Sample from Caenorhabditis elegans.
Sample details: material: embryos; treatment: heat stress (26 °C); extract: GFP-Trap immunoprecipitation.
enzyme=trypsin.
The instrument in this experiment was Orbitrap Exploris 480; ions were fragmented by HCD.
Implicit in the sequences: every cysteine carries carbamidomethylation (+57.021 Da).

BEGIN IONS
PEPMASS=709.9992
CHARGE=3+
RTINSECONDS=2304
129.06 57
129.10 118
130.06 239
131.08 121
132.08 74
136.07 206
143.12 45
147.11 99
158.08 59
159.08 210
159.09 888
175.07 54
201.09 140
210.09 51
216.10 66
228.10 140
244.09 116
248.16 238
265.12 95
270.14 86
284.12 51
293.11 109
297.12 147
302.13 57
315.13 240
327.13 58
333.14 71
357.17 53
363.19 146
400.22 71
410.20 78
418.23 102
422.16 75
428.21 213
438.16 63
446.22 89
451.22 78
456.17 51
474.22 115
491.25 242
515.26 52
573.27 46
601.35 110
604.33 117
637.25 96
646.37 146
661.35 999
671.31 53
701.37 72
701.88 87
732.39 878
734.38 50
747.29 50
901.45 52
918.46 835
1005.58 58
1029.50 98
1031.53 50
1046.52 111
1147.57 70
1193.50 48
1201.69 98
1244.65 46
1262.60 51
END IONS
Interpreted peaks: 661.35: y6, 159.09: imm. W, 732.39: y7, 918.46: y8, 491.25: y4, 315.13: b4-H2O, 248.16: y2, 428.21: b5-H2O, 159.08: b2, 136.07: imm. Y, 363.19: y3, 228.10: b3-H2O, 131.08: a2, 129.10: y1-H2O, 604.33: y5, 244.09: EN internal, 474.22: y4-NH3, 1046.52: y9, 293.11: YE internal, 418.23: a5, 147.11: y1, 1029.50: y9-NH3, 265.12: YE-CO internal, 446.22: b5, 451.22: y8-NH3 2+, 422.16: YEE internal, 333.14: b4, 1147.57: y10, 216.10: NT internal, 129.06: AG internal, 175.07: SS internal, 357.17: IQD internal, 515.26: y9-NH3 2+, 901.45: y8-NH3, 1193.50: b11-NH3
Proposed peptide: ASSSIYEENTQWAGIQDTK
Assignment confidence: secure
Also possible: n/a
Chemical formula: C91H138N24O35; Calculated monoisotopic mass: 2126.9756 Da; Precursor error: +0.1 ppm; Explained intensity: 76%; Bonds covered: 13 of 18; Protein match: DNA replication licensing factor MCM3 (mcm-3, Q9XVR7); Organism: Caenorhabditis elegans; Precursor neutral mass: 2126.976 Da; Stretches of unproven order: A1-S2, Y6-N9